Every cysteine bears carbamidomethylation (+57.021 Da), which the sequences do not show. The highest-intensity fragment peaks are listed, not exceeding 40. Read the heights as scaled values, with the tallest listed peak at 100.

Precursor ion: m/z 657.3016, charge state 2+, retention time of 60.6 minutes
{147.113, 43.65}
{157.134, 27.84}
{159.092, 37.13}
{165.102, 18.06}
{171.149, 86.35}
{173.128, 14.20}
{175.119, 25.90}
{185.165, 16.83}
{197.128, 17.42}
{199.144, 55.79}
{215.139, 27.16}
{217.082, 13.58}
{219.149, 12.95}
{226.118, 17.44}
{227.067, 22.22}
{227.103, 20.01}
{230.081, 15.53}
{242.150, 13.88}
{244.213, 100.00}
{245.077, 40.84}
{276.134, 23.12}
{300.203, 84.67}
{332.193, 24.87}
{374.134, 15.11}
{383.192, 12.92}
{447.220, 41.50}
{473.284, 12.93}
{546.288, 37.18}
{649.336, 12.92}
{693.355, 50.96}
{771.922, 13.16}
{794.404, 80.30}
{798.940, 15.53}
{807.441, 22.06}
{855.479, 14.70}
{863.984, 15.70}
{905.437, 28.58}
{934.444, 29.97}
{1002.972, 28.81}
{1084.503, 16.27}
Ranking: {"EDFQTFVDNAK": "99%"}
Modifications: none
Formula: C58H84N14O21
Precursor mass error: -3.7 ppm
Matched intensity: 33%
Bond coverage: 7 of 10
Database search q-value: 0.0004
Organism: Entamoeba histolytica
Order not fixed by the main ion series: E1-D2, F3-Q4, N9-A10
Marked peaks:
  794.404 y7
  693.355 y6
  147.113 y1
  447.220 y4
  245.077 b2
  546.288 y5
  905.437 y8-NH3
  332.193 y3
  227.067 b2-H2O
  374.134 b3-H2O
  217.082 a2

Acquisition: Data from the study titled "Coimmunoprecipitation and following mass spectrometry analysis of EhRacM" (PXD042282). Organism(s): Entamoeba histolytica HM-1:IMSS. Sample details: strain: HM-1:IMSS; material: trophozoites; genotype: empty vector (pEhEx-HA mock); treatment: DSP crosslinking; medium: BIS medium; extract: anti-HA co-immunoprecipitation eluate. The proteins were cleaved with trypsin. Measurements were performed with Orbitrap Fusion Lumos as the instrument.